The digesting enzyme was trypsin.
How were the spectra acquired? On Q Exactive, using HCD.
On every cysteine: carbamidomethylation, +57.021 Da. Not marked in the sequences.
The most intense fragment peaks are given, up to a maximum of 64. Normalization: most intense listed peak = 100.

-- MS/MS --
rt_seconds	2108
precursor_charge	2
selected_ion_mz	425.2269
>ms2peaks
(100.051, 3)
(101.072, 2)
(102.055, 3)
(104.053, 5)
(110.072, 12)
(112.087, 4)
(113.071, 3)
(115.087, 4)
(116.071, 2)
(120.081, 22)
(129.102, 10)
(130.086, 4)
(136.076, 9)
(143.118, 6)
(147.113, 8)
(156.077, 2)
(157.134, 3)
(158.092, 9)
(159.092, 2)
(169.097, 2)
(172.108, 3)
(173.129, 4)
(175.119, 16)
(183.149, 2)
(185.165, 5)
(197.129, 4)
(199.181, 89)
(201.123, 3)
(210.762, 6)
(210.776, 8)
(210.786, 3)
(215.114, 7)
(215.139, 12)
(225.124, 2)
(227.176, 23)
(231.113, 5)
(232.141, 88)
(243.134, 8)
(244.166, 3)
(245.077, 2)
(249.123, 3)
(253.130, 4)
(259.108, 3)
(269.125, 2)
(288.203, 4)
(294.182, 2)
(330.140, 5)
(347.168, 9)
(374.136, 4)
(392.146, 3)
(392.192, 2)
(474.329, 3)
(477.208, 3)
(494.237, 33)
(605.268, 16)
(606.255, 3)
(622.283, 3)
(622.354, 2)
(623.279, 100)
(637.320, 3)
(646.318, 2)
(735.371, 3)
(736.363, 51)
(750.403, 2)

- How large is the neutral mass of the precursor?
  Using (m/z − 1.00728) × 2, the mass is 848.439 Da.

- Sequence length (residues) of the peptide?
  Residue count: 7.

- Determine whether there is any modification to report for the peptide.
  None to report.

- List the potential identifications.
  ILEFDGR, probability 99%

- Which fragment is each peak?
    623.28 y5
  199.18 a2
  232.14 y2
  736.36 y6
  494.24 y4
  227.18 b2
  120.08 imm(F)
  175.12 y1
  605.27 y5-H2O
  215.14 int. LE-CO
  347.17 y3
  158.09 y1-NH3
  243.13 int. LE
  215.11 y2-NH3
  330.14 y3-NH3
  112.09 imm(R-NH3)
  374.14 int. EFD-H2O
  477.21 y4-NH3
  102.06 imm(E)
  606.26 y5-NH3
  392.15 int. EFD
  225.12 int. LE-H2O